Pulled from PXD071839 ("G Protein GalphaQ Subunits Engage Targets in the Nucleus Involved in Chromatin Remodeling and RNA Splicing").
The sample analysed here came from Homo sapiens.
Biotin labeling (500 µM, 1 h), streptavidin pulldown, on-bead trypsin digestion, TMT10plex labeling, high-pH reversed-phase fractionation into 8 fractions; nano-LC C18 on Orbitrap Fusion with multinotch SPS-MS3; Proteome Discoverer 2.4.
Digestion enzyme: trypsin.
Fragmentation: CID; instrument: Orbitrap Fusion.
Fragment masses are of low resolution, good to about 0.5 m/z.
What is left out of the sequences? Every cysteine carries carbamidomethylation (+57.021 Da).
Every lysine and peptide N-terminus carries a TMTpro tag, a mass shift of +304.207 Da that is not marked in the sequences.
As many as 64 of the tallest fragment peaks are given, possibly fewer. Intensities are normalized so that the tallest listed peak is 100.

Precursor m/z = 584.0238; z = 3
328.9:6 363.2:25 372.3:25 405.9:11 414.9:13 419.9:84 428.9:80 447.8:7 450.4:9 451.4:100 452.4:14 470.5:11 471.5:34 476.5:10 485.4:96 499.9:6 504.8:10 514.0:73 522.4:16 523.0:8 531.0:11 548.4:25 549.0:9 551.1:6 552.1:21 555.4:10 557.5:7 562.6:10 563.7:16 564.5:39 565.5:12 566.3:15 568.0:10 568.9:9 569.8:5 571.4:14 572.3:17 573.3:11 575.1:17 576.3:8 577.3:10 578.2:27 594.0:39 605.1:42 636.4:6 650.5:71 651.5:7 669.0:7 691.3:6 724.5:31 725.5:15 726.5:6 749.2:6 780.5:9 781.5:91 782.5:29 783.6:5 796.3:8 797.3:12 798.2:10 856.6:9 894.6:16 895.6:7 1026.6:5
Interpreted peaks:
451.4	y1
564.5	y2
724.5	y3
781.5	y4
894.6	y5
447.8	y5++
555.4	b2
328.9	b3++
372.3	b4++
856.6	b5
428.9	b5++
485.4	b6++
1026.6	b7
514.0	b7++
594.0	b8++
650.5	b9++
419.9	b5-H2O++
476.5	b6-H2O++
504.8	y6++ or b7-H2O++
578.2	precursor-H2O+++
452.4	y1 isotope
565.5	y2 isotope
782.5	y4 isotope
895.6	y5 isotope
Matches: {"IHTSLIGCIK": "99%"}
Calculated monoisotopic mass: 1749.0468 Da; Explained intensity: 65%; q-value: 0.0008; Precursor neutral mass: 1749.050 Da; Stretches of unproven order: I1-H2